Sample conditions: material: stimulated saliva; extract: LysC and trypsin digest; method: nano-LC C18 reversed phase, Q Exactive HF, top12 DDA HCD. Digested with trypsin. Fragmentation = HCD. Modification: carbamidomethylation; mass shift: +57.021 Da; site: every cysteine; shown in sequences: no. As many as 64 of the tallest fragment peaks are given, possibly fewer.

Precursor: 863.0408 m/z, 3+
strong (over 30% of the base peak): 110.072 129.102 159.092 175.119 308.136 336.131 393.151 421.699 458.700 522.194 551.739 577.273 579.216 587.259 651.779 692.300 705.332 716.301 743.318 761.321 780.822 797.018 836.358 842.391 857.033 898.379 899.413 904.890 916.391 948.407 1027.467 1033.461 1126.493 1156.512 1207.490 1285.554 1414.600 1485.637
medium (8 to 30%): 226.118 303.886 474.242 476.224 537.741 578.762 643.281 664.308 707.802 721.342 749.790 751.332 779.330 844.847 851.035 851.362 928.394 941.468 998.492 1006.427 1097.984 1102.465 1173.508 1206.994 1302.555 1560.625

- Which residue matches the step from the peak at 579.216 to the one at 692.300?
  The difference is 113.084, which corresponds to leucine or isoleucine (L/I), residue mass 113.084.

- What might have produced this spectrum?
  [Gln->pyro-Glu]-QSHGEGLSHWAEEEQGHQTWDR, probability 0.99

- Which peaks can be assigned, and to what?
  [(899.413, "y7"), (175.119, "y1"), (110.072, "immonium H"), (1485.637, "y12"), (336.131, "b3"), (1126.493, "y19^2+"), (522.194, "b5"), (577.273, "y4"), (857.033, "precursor-H2O^3+"), (705.332, "y5"), (159.092, "immonium W"), (421.699, "y6^2+"), (836.358, "y13^2+"), (916.391, "b9"), (1414.600, "y11"), (393.151, "b4"), (1027.467, "y8"), (692.300, "b7"), (716.301, "b13^2+"), (587.259, "b11^2+"), (1156.512, "y9"), (1285.554, "y10"), (1033.461, "y17^2+"), (551.739, "b10^2+"), (797.018, "y20^3+"), (761.321, "b8-H2O"), (842.391, "y6"), (579.216, "b6"), (1207.490, "b21^2+ iso1"), (780.822, "b14^2+"), (948.407, "y15^2+"), (743.318, "y12^2+"), (898.379, "b9-H2O"), (904.890, "y14^2+"), (651.779, "b12^2+"), (308.136, "a3"), (458.700, "b9^2+"), (779.330, "b8"), (1173.508, "b11"), (1102.465, "b10"), (751.332, "a8"), (1206.994, "b21^2+"), (643.281, "y10^2+"), (578.762, "y9^2+"), (844.847, "b15^2+"), (476.224, "y3"), (664.308, "a7"), (1097.984, "y18^2+"), (707.802, "y11^2+"), (1302.555, "b12"), (1560.625, "b14")]